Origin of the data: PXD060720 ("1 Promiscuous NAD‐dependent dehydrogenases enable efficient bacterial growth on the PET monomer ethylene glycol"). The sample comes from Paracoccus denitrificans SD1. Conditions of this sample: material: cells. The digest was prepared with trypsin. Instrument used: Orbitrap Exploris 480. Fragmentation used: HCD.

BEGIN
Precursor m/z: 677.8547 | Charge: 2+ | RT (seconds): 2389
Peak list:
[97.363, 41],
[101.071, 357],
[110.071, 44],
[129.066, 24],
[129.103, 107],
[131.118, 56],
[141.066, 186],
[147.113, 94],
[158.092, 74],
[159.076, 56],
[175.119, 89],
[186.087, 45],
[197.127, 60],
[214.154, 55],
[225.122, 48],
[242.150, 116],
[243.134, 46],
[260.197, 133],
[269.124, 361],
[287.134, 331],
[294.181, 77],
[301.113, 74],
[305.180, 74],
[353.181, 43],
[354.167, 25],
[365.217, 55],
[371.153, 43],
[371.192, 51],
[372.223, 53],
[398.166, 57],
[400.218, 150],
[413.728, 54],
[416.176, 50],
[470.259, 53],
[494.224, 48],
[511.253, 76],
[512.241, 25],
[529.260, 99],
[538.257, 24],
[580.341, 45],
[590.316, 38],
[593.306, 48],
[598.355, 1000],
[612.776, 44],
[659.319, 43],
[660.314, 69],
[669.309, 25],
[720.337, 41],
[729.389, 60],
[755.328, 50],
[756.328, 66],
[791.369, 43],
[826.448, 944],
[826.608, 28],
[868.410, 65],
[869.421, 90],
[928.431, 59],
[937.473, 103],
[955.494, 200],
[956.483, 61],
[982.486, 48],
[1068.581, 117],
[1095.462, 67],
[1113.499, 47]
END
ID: GTQLEPMPPVASK
Confidence: secure
Modified residues: none | Elemental formula: C59H99N15O19S | Share of listed intensity explained: 74% | Bonds covered: 8 of 12 | Source protein: YdhG-like domain-containing protein (Pden_2528, A1B521) | Location: 92-104 | Species: Paracoccus denitrificans | Neutral mass: 1353.695 Da | Residues the ladder does not order: G1-T2, P8-V10, A11-S12
Annotated peaks:
598.36  y6
826.45  y8
269.12  b3-H2O
101.07  immonium Q
287.13  b3
955.49  y9
141.07  b2-H2O
400.22  b4
1068.58  y10
242.15  int(QL)
129.10  y1-H2O
937.47  y9-H2O
529.26  b5
147.11  y1
294.18  int(PPV)
511.25  b5-H2O
305.18  y3
197.13  int(PV)
729.39  y7
159.08  b2
214.15  int(QL-CO)
365.22  int(PPVA)
413.73  y8++
372.22  a4
371.19  int(QLE)
225.12  int(LE-H2O)
593.31  int(PMPPVA)
243.13  int(LE)
580.34  y6-H2O
353.18  int(QLE-H2O)
512.24  b5-NH3